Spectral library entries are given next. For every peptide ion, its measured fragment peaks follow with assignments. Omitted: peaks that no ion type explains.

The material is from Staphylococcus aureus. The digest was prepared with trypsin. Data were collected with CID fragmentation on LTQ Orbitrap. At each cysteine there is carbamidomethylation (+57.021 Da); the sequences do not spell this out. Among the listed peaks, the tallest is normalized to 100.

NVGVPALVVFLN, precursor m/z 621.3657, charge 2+
peak 271.140 / 13 [b(3)+]
peak 370.209 / 25 [b(4)+]
peak 393.215 / 35 [y(3)+]
peak 492.282 / 100 [y(4)+]
peak 591.351 / 47 [y(5)+]
peak 651.383 / 40 [b(7)+]
peak 733.426 / 15 [b(8)-NH3+]
peak 750.452 / 93 [b(8)+]
peak 849.520 / 63 [b(9)+]
peak 872.525 / 85 [y(8)+]
peak 996.589 / 20 [b(10)+]
peak 1109.670 / 23 [b(11)+]
Certainty: 99%